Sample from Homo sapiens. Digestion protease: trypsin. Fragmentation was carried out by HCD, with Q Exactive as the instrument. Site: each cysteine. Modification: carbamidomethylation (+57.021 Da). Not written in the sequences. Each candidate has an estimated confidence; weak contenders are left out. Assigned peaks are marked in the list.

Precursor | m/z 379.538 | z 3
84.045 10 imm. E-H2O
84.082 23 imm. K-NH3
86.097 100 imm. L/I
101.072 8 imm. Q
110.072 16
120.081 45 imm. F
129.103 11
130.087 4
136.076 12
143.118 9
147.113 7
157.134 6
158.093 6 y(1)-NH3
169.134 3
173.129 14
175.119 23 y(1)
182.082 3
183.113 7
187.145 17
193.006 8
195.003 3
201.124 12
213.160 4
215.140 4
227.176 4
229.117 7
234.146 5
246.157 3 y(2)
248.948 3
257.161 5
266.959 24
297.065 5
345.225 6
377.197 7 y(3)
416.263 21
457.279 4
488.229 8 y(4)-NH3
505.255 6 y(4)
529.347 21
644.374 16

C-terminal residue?
Arginine (R).

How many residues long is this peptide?
Number of residues: 9.

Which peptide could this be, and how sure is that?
{"KENIFQMAR": 0.98}

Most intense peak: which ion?
You are looking at imm. L/I at m/z 86.097, which corresponds to the immonium ion of leucine or isoleucine.